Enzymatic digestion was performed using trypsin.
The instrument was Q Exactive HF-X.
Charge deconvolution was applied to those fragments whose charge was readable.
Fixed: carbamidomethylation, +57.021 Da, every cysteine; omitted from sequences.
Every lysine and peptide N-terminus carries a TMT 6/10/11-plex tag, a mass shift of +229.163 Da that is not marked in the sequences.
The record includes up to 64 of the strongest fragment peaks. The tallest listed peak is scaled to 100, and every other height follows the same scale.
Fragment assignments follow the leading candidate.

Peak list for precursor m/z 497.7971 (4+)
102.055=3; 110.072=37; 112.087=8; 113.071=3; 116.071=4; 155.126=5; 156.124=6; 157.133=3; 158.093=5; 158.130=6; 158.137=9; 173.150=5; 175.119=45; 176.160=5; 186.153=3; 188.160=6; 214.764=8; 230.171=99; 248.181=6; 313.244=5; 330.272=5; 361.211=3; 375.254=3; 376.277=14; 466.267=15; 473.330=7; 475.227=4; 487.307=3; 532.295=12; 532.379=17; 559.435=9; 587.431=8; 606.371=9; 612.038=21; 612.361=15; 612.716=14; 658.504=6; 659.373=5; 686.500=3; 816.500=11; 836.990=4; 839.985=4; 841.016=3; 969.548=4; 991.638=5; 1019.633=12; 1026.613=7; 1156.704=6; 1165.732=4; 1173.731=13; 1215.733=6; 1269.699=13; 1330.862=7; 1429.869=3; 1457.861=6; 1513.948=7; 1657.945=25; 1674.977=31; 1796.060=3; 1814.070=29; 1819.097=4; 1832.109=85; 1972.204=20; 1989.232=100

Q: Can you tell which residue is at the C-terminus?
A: Arginine, symbol R.

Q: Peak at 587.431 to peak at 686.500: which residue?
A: Peak-to-peak difference 99.069; matches valine (V), residue mass 99.068.

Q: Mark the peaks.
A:
mz,ion
175.12,y1 +R
475.23,y4 +AND
969.55,y6 +HK
587.43,b1 +K
686.50,b2 +V
1019.63,b5 +FGE
1156.70,b6 +H
1513.95,b7 +K
1814.07,b10 +AND
158.09,y1-NH3
841.02,b9-H2O++
1796.06,b10-H2O
559.44,a1
658.50,a2
991.64,a5
102.06,immonium E
110.07,immonium H
112.09,immonium R-NH3
230.17,intact tag

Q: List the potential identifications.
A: KVFGEHKANDR (confident, 99%)

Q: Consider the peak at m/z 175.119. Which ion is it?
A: You are looking at y1 at m/z 175.119, which corresponds to the last residue (R), charge 1+.

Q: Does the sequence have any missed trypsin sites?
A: Cleavage did not occur after K1 and K7; the total is 2.

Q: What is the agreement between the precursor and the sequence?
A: m/z (calc) = 497.7966; error = +1.1 ppm.